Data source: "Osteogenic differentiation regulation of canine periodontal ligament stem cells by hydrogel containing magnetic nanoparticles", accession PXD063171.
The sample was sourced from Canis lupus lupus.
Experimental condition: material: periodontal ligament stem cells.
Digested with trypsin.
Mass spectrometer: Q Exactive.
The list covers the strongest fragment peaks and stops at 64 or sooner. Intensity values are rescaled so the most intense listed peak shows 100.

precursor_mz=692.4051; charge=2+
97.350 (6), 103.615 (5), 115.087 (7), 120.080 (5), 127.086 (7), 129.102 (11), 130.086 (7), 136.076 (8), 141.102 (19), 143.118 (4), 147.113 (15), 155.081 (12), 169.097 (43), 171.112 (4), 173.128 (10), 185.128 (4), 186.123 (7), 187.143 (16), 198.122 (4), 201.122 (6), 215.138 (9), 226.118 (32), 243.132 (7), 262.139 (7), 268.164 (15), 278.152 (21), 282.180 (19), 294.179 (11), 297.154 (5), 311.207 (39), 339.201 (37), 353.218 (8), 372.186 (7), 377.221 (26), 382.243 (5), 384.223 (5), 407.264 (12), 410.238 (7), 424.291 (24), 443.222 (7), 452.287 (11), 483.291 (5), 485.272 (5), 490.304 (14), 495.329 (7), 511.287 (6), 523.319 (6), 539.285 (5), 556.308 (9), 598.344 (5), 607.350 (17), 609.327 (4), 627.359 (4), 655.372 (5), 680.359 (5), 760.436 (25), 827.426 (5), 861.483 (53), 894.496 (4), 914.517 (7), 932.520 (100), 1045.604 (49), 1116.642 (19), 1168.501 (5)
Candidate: LGPALATGNVIVMK, confident
PTMs: none
Molecular formula: C62H110N16O17S
Theoretical neutral mass: 1382.7956 Da
Mass error: +0.1 ppm
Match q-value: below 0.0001
Observed mass: 1382.796 Da
Residues the ladder does not order: L1-G2, G8-V10
Identified fragments: internal GP-CO = 127.086 | y1-H2O = 129.102 | y1-NH3 = 130.086 | internal PA-CO = 141.102 | a2 = 143.118 | y1 = 147.113 | internal GP = 155.081 | internal PA = 169.097 | b2 = 171.112 | internal AL = 185.128 | internal GPA = 226.118 | b3 = 268.164 | y2 = 278.152 | internal PAL = 282.180 | a4 = 311.207 | b4 = 339.201 | internal PALA = 353.218 | internal TGNV = 372.186 | y3 = 377.221 | internal GNVI = 384.223 | a5 = 424.291 | b5 = 452.287 | y4 = 490.304 | a6 = 495.329 | internal PALATG = 511.287 | b6 = 523.319 | y12-H2O 2+ = 598.344 | y12 2+ = 607.350 | y7 = 760.436 | y8 = 861.483 | b10 = 894.496 | y9-H2O = 914.517 | y9 = 932.520 | y10 = 1045.604 | y11 = 1116.642